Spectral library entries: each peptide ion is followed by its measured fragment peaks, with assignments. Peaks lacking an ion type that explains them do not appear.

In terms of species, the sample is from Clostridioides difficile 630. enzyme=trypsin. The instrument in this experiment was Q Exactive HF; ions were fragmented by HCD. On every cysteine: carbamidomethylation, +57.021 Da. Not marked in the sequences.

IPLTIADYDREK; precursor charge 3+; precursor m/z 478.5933
129.10 <22> <y(1)-H2O+>
130.09 <7> <y(1)-NH3+>
136.08 <77> <immonium Y>
183.15 <100> <a(2)+>
187.14 <87> <LT-CO internal>
197.13 <11> <LT-H2O internal>
211.14 <49> <b(2)+>
215.14 <38> <LT internal>
294.18 <19> <PLT-H2O internal>
312.19 <31> <PLT internal>
347.16 <7> <y(5)-NH3++>
355.68 <47> <y(5)++>
401.21 <6> <TIAD internal>
407.27 <9> <b(4)-H2O+>
425.28 <8> <b(4)+>
432.26 <36> <y(3)+>
440.90 <13> <y(11)+++>
448.71 <10> <y(7)++>
505.25 <13> <y(8)++>
529.28 <11> <y(4)-H2O+>
530.26 <8> <y(4)-NH3+>
547.28 <52> <y(4)+>
555.78 <22> <y(9)++>
611.34 <9> <PLTIAD internal>
612.32 <11> <y(10)++>
692.34 <7> <y(5)-H2O+>
710.35 <68> <y(5)+>
825.37 <41> <y(6)+>
878.41 <11> <y(7)-H2O+>
896.41 <77> <y(7)+>
1009.49 <23> <y(8)+>
1110.54 <34> <y(9)+>
Probability: 99%

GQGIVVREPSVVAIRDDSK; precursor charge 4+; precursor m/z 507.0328
129.10 <68> <y(1)-H2O+>
130.09 <20> <y(1)-NH3+>
147.11 <21> <y(1)+>
169.06 <53> <b(2)-NH3+>
186.09 <44> <b(2)+>
216.13 <13> <y(2)-H2O+>
226.08 <5> <b(3)-NH3+>
234.15 <100> <y(2)+>
243.11 <15> <b(3)+>
270.18 <4> <GIV internal>
349.17 <6> <y(3)+>
452.25 <11> <y(8)++>
524.29 <6> <y(14)+++>
557.31 <16> <y(15)+++>
595.01 <5> <y(16)+++>
614.02 <23> <y(17)+++>
733.39 <12> <y(6)+>
785.93 <11> <y(14)++>
786.43 <14> <y(14)++ iso1>
787.40 <10> <y(7)-NH3+>
826.96 <4> <y(15)-NH3++>
835.47 <32> <y(15)++>
903.49 <31> <y(8)+>
Probability: 99%

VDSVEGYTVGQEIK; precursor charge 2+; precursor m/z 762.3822
129.10 <17> <y(1)-H2O+>
130.09 <10> <y(1)-NH3+>
136.08 <16> <immonium Y>
147.11 <20> <y(1)+>
186.09 <14> <GQ internal>
187.11 <40> <a(2)+>
201.12 <8> <TV internal>
203.07 <11> <DS internal>
215.10 <68> <b(2)+>
229.12 <15> <VE internal>
260.20 <15> <y(2)+>
274.14 <3> <a(3)+>
284.12 <100> <b(3)-H2O+>
302.13 <64> <b(3)+>
304.13 <7> <GYT-H2O internal>
315.13 <17> <GQE internal>
316.15 <6> <SVE internal>
322.14 <4> <GYT internal>
350.14 <6> <EGY internal>
371.23 <12> <y(3)-H2O+>
383.19 <20> <b(4)-H2O+>
389.24 <10> <y(3)+>
414.20 <4> <VGQE internal>
431.18 <11> <DSVE internal>
499.29 <6> <y(4)-H2O+>
517.30 <7> <y(4)+>
574.32 <67> <y(5)+>
673.39 <26> <y(6)+>
774.44 <47> <y(7)+>
937.50 <24> <y(8)+>
977.50 <4> <y(9)-NH3+>
994.52 <88> <y(9)+>
1105.56 <15> <y(10)-H2O+>
1123.56 <70> <y(10)+>
1309.66 <9> <y(12)+>
1310.66 <9> <y(12)+ iso1>
Probability: 99%